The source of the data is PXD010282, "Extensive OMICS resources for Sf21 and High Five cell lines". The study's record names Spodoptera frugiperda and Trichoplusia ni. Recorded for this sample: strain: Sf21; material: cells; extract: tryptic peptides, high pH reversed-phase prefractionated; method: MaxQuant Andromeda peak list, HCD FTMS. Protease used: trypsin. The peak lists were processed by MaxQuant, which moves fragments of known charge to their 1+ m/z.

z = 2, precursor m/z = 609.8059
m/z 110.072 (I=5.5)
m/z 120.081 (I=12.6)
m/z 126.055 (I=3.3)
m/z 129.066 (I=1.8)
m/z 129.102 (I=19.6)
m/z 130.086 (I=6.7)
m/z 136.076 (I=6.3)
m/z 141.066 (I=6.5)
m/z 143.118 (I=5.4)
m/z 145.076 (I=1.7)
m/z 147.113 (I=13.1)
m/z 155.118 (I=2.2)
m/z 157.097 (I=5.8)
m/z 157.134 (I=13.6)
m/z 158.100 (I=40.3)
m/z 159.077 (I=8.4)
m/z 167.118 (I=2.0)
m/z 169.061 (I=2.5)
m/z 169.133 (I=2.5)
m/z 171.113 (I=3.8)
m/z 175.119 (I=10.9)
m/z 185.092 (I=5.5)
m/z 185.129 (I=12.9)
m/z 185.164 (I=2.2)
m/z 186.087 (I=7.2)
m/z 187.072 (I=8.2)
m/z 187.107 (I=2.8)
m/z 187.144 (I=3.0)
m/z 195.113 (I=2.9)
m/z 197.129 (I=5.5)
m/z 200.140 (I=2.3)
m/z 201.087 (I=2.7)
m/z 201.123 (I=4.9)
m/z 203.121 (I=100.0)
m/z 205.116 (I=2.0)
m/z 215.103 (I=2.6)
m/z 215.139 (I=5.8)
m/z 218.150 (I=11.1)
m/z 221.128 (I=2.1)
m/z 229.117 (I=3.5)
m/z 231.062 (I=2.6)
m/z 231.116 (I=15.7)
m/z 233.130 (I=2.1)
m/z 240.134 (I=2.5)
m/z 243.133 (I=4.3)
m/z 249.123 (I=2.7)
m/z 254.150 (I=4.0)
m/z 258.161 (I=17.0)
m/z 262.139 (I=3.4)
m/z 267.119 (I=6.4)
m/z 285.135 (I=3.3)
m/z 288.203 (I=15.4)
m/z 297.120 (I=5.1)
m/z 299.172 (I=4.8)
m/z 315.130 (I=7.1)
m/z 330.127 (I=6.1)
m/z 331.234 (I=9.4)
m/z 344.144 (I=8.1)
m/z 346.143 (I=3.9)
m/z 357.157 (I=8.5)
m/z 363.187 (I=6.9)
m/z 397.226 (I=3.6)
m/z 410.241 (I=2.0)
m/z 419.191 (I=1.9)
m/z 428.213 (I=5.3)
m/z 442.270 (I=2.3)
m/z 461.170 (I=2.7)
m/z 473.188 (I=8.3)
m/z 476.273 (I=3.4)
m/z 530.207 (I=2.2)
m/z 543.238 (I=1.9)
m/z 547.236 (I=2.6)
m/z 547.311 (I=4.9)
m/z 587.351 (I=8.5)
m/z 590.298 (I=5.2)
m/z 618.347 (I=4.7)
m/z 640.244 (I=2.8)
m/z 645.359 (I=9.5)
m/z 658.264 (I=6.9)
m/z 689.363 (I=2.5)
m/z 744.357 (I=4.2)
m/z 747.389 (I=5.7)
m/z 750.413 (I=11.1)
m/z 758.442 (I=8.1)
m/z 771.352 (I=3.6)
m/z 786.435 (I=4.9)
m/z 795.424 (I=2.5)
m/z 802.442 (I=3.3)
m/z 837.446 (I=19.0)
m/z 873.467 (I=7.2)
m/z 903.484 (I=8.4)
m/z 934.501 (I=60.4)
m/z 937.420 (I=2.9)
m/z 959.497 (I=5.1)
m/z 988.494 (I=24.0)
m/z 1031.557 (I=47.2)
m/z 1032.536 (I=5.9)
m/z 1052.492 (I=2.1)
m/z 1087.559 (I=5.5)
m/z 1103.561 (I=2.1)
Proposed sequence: MVDDLEGQIAK, 0.99
Share of listed intensity explained: 36% | Bonds covered: 8 of 10 | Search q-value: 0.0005
Marked peaks: y1-H2O = 129.102, y1-NH3 = 130.086, y1 = 147.113, y2-H2O = 200.140, y2-NH3 = 201.123, a2 = 203.121, y2 = 218.150, b2 = 231.116, internal-EGQ-H2O = 297.120, internal-GQI = 299.172, internal-EGQ = 315.130, internal-VDD = 330.127, y3 = 331.234, internal-DDL = 344.144, b3 = 346.143, internal-LEGQ = 428.213, y4-NH3 = 442.270, b4 = 461.170, internal-DDLE = 473.188, y6 = 645.359, y7 = 758.442, y8 = 873.467, y9 = 988.494, y10 = 1087.559